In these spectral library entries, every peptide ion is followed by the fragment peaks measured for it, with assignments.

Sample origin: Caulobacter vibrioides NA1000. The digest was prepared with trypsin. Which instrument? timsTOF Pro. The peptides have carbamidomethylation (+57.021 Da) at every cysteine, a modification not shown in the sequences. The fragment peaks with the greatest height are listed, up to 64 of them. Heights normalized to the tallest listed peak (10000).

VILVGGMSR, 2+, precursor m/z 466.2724
719.385: I = 10000 (y7)
606.300: I = 6157 (y6)
507.232: I = 6030 (y5)
832.466: I = 623 (y8)
326.241: I = 617 (b3)
701.366: I = 462 (y7-H2O)
450.211: I = 444 (y4)
490.204: I = 442 (y5-NH3)
213.158: I = 229 (b2)
489.222: I = 173 (y5-H2O)
376.162: I = 167 (y3-NH3)
393.191: I = 161 (y3)
432.183: I = 135
589.273: I = 108 (y6-NH3)
719.358: I = 103
245.120: I = 102 (y2-NH3)
Confidence in the match: 0.99

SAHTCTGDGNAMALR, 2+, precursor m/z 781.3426
1561.682: I = 10000 (parent)
1403.602: I = 753 (y13)
1542.669: I = 443
731.382: I = 422
1545.692: I = 354
1266.552: I = 330 (y12)
288.204: I = 305 (y2)
1165.502: I = 278 (y11)
693.309: I = 243 (y13-H2O 2+)
904.425: I = 237 (y9)
733.840: I = 206
772.846: I = 192 (parent-NH3 2+)
783.836: I = 178
296.137: I = 175 (b3)
703.323: I = 171
706.318: I = 152
722.694: I = 148
374.224: I = 146
784.465: I = 138
318.139: I = 130
557.208: I = 130 (b5)
566.217: I = 130
1008.506: I = 125
694.291: I = 122 (b14 2+)
1295.547: I = 121
621.381: I = 117
636.271: I = 116
773.821: I = 116
630.298: I = 113
373.202: I = 110
736.307: I = 110
729.243: I = 108
1005.451: I = 108
686.266: I = 105
783.808: I = 103
572.250: I = 102
Confidence in the match: 0.99